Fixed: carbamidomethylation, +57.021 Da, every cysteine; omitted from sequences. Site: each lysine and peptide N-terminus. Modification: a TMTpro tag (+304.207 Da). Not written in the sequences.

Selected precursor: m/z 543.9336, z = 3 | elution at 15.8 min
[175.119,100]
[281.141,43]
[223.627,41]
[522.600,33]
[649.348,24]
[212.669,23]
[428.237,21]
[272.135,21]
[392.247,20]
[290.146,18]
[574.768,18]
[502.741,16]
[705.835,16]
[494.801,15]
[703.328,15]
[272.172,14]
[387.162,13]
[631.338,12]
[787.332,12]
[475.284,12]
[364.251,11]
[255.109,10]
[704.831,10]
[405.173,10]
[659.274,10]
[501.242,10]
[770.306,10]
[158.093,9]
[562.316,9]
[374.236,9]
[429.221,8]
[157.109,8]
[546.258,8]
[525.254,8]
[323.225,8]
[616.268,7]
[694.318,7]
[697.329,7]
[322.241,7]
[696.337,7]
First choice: SM(+15.99)SSLQDDRDR
Confidence: 99%
Runners-up: none found
Modifications: oxidation on M2; Formula: C57[13C]7H109N19[15N]2O26S; Theoretical neutral mass: 1628.7749 Da; Explained intensity: 66%; Bonds covered: 7 of 10; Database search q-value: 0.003; Organism: Mus musculus; Measured neutral mass: 1628.779 Da
Fragment matches: 157.109 y1-H2O, 158.093 y1-NH3, 175.119 y1, 223.627 y3^2, 272.135 y2-H2O, 281.141 y4^2, 290.146 y2, 364.251 a1, 387.162 int(DDR), 392.247 b1, 428.237 y3-H2O, 429.221 y3-NH3, 475.284 b2-CH4SO, 502.741 y8^2, 522.600 parent-CH4SO^3, 546.258 y9^2, 562.316 b3-CH4SO, 649.348 b4-CH4SO, 659.274 y5-NH3, 787.332 y6-NH3

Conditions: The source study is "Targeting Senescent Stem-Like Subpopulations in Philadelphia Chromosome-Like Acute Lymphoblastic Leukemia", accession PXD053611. The sample is from Mus musculus. Cells were lysed, digested, desalted and labelled with TMT16, then pooled. The pool was separated by high-pH HPLC into 40 fractions concatenated to 20. Phosphopeptides were enriched with TiO2 and analysed on a Q Exactive HF. Recorded for this sample: run type: fraction series; material: leukemia cells from xenograft; health: CRLF2-rearranged Ph-like B-cell acute lymphoblastic leukemia; treatment: ruxolitinib in vivo; extract: TiO2 phosphopeptide enrichment; mixed channels: ruxolitinib 0, 3, 7, 28, 56 days in two xenograft models; fraction: 18. The enzyme used for digestion was trypsin. MS instrument: Q Exactive HF | fragmentation: HCD.